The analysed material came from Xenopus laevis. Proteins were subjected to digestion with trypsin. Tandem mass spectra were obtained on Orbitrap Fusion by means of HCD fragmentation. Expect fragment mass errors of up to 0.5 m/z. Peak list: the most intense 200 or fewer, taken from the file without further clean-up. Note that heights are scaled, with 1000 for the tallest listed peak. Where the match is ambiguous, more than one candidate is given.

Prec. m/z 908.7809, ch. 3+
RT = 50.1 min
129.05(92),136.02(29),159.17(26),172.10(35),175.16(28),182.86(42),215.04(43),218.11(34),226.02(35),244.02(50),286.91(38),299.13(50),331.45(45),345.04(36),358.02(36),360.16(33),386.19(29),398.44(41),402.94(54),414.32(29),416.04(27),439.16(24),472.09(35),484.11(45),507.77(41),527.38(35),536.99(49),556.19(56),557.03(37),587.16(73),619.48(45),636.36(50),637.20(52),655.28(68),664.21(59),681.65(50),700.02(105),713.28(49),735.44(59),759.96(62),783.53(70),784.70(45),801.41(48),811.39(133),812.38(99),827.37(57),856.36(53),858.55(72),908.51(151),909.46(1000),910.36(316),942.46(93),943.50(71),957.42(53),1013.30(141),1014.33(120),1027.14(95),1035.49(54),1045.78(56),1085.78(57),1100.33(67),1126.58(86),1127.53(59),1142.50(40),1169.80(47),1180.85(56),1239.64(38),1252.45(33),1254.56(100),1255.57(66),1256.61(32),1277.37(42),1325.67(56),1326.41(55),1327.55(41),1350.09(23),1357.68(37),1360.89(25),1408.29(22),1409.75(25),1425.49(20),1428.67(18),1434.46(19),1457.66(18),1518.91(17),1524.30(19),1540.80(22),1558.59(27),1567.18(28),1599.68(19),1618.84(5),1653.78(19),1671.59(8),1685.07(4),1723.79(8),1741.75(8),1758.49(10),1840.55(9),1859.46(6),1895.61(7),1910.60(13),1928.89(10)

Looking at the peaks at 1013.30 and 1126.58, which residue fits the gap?
Measured gap 113.28 versus residue mass 113.08: a match to leucine or isoleucine (L/I).

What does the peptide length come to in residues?
25 residues.

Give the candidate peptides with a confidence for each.
KENALVQMADGNQAQLAMSHLNGQR (confident, 99%)

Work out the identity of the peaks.
175.16,y1
360.16,y3
556.19,b5
587.16,y5
636.36,b12++
655.28,b6
713.28,b20+++
811.39,y7
856.36,b16++
942.46,y8
943.50,y8 iso1
957.42,b18++
1013.30,y9
1035.49,y19++
1100.33,b10
1126.58,y10
1127.53,y10 iso1
1254.56,y11
1255.57,y11 iso1
1325.67,y12

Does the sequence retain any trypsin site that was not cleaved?
1 missed, following K1.

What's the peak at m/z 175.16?
m/z 175.16 is assigned as y1, that is, the last residue (R), charge 1+.

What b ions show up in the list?
b5, b6, b10, b12, b16, b18 and b20.